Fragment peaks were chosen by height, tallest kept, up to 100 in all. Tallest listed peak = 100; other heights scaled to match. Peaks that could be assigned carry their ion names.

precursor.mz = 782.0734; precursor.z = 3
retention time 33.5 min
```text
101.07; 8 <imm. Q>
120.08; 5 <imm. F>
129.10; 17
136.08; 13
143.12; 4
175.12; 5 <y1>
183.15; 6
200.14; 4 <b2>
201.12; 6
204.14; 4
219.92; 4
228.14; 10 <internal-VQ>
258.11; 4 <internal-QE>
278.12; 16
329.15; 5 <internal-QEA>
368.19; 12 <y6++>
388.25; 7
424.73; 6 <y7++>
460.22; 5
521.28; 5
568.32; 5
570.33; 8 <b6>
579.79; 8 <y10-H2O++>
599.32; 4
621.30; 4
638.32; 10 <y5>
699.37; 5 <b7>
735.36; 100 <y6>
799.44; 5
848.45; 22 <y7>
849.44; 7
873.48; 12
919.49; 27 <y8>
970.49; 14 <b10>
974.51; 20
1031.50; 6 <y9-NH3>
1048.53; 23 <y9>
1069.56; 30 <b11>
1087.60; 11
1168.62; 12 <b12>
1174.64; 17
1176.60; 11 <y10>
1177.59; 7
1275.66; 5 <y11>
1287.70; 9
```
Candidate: AKEGAIEVDGVVQEALPNAMFR
Certainty: 0.99
Mods: none
Formula: C102H166N28O33S
Monoisotopic mass: 2343.1893 Da
Error: +3.9 ppm
Explained intensity: 65%
Cleavages seen: 12 of 21
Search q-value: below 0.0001
Measured neutral mass: 2343.198 Da

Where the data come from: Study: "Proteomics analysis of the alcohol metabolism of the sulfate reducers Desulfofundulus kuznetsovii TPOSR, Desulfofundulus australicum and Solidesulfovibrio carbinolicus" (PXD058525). Sample details: material: cells; genotype: wild type; treatment: electron donor: ethanol; dose: 20 mM; medium: sulfate basal medium with cobalt and vitamin B12; time: mid-exponential phase. The proteins underwent trypsin digestion. Mass spectrometer Orbitrap Exploris 480, fragmentation HCD.